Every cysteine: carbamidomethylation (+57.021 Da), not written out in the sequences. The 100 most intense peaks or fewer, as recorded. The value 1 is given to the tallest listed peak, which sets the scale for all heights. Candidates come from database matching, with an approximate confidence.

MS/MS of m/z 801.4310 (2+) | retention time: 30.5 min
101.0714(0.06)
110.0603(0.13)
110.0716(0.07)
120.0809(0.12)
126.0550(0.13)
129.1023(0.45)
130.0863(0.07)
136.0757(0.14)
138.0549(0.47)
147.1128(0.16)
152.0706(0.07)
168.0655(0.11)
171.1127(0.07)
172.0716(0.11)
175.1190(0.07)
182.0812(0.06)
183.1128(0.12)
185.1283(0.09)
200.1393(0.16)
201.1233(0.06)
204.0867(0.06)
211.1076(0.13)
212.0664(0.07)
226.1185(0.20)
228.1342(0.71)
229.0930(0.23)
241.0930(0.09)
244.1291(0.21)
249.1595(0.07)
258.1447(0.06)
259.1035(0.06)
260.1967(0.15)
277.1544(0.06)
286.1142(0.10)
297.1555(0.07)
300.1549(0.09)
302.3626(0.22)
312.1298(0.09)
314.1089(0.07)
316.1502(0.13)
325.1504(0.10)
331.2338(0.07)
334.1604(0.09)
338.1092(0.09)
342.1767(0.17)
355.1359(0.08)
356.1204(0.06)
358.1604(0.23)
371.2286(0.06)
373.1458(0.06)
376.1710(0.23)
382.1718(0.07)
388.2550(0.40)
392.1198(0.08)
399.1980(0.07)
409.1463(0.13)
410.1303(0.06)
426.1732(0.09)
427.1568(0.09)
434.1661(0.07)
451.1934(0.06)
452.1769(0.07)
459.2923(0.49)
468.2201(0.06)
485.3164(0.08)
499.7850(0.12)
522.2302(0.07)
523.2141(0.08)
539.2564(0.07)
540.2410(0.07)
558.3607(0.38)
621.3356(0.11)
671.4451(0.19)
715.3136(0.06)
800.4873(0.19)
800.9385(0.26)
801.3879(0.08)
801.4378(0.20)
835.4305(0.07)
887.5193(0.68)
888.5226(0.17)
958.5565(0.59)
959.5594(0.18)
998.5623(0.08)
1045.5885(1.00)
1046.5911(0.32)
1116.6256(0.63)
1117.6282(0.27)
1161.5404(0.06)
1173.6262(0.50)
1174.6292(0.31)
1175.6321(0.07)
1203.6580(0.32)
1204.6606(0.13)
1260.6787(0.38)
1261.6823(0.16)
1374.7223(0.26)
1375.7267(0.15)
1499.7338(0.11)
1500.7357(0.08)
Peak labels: 147.1128: y1, 260.1967: y2, 331.2338: y3, 388.2550: y4, 459.2923: y5, 558.3607: y6, 671.4451: y7, 887.5193: y9, 958.5565: y10, 1045.5885: y11, 1116.6256: y12, 1203.6580: y13, 1260.6787: y14, 1374.7223: y15, 228.1342: b2, 342.1767: b3, 399.1980: b4, 129.1023: y1-H2O, 130.0863: y1-NH3, 371.2286: y4-NH3, 211.1076: b2-NH3, 325.1504: b3-NH3, 382.1718: b4-NH3, 468.2201: b5-H2O, 539.2564: b6-H2O, 540.2410: b6-NH3, 200.1393: a2, 171.1127: internal-VA, 172.0716: internal-NG, 185.1283: internal-AL, 229.0930: internal-NN, 241.0930: internal-NGS-H2O, 259.1035: internal-NGS, 286.1142: internal-NNG, 373.1458: internal-NNGS, 888.5226: y9 iso1, 959.5594: y10 iso1, 1046.5911: y11 iso1, 1117.6282: y12 iso1, 1204.6606: y13 iso1, 1261.6823: y14 iso1, 1375.7267: y15 iso1
Peptide: INNGSASASEIVAGALK
Probability: 0.99
Lower-ranked matches: none found
Chemical formula: C67H116N20O25 | Error: +3.4 ppm | Bond coverage: 14 of 16 | Neutral mass: 1600.847 Da | Stretches of unproven order: I1-N2, S9-E10

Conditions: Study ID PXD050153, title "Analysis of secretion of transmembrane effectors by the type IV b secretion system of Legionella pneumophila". Source species: Legionella pneumophila. Digestion protease: trypsin. MS instrument: Q Exactive | fragmentation: HCD.